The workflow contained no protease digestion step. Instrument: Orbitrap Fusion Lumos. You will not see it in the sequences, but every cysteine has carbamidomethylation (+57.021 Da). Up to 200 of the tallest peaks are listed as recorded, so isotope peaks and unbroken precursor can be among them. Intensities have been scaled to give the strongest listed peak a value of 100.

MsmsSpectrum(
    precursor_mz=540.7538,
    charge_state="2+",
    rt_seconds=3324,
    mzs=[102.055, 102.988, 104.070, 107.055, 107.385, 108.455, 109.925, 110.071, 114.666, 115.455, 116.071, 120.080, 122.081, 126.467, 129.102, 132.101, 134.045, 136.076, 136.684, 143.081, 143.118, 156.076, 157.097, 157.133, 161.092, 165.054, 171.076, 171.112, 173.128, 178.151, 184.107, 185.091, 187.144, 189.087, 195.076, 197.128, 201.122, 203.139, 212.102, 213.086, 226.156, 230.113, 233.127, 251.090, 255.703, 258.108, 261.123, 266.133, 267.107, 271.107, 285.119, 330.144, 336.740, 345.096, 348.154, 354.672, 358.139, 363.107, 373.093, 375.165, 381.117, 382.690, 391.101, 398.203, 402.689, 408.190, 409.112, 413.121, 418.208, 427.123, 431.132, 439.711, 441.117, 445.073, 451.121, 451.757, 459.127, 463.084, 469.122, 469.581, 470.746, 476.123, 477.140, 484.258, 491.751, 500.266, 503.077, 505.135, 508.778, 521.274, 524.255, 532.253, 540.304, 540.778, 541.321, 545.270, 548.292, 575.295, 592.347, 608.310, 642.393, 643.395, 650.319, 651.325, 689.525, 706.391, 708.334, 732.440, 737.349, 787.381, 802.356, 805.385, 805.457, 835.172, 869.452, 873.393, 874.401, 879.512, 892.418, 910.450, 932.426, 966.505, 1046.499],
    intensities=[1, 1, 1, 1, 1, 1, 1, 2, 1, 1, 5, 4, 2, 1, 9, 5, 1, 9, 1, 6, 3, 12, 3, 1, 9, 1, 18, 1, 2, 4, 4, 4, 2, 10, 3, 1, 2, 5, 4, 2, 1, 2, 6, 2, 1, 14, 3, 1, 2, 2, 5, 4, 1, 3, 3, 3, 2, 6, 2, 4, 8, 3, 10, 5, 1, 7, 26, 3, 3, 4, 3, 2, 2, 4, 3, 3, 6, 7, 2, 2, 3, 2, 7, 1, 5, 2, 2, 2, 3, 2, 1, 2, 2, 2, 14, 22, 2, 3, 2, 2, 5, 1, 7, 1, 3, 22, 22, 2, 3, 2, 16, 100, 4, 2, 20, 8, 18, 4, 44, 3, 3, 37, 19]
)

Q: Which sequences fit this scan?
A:
  STSPYFLEH [99%]

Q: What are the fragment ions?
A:
- 805.385: y6
- 892.418: y7
- 545.270: y4
- 708.334: y5
- 171.076: b2-H2O
- 874.401: y7-H2O
- 258.108: b3-H2O
- 156.076: y1
- 189.087: b2
- 161.092: a2
- 136.076: imm. Y
- 650.319: internal PYFLE
- 408.190: internal PYF
- 233.127: internal PY-CO
- 285.119: y2
- 398.203: y3
- 120.080: imm. F
- 330.144: internal SPY-H2O
- 185.091: internal SP
- 261.123: internal PY
- 157.097: internal SP-CO
- 354.672: y5²⁺
- 348.154: internal SPY
- 521.274: internal PYFL
- 110.071: imm. H
- 787.381: y6-H2O
- 267.107: y2-H2O
- 102.055: imm. E
- 651.325: internal PYFLE+i